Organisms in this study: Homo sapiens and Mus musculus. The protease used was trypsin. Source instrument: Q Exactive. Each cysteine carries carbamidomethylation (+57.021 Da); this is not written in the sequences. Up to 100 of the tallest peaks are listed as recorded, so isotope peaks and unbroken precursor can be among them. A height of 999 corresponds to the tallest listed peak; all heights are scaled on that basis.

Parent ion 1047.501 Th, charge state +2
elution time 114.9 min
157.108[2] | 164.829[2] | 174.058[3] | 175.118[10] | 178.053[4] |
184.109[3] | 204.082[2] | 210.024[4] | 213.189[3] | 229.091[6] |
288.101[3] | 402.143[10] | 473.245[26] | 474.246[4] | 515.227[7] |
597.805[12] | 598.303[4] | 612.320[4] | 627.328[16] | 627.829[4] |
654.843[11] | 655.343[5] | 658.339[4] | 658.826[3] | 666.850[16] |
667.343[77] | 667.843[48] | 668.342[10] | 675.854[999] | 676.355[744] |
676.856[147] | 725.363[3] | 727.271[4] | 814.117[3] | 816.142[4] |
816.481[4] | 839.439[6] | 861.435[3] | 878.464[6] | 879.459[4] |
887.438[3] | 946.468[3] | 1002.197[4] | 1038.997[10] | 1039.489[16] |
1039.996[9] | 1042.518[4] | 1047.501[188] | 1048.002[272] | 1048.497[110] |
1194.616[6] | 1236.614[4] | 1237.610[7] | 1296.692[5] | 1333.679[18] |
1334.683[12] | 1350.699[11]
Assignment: [+42.0106]-MNNLNDPPNWNIRPNSR
Certainty: probable
Could also be: none found
Chemical formula: C88H136N30O28S
Monoisotopic mass: 2092.9861 Da
Matched intensity: 95%
Bond coverage: 8 of 16
From protein: Coiled-coil domain-containing protein 127 (CCDC127, Q96BQ5)
Location: 1-17
Stretches of unproven order: N5-D6, P8-R13, P14-S16
Fragment assignments: y1 at 175.12, y4 at 473.25, y10++ at 627.33, y11 at 1350.70, y11++ at 675.85, b1 at 174.06, b2 at 288.10, b3 at 402.14, b4 at 515.23, y1-H2O at 157.11, y5-NH3 at 612.32, y7-NH3 at 839.44, y10-NH3 at 1236.61, y11-NH3 at 1333.68, y11-H2O++ at 666.85, y11-NH3++ at 667.34, b6-NH3 at 727.27, precursor++ at 1047.50, int. NN at 229.09, y4 iso1 at 474.25, y10++ iso1 at 627.83, y11-NH3++ iso1 at 667.84, y11-NH3++ iso2 at 668.34, y11++ iso1 at 676.36, y11++ iso2 at 676.86, precursor++ iso1 at 1048.00, precursor++ iso2 at 1048.50, y10-NH3 iso1 at 1237.61, y11-NH3 iso1 at 1334.68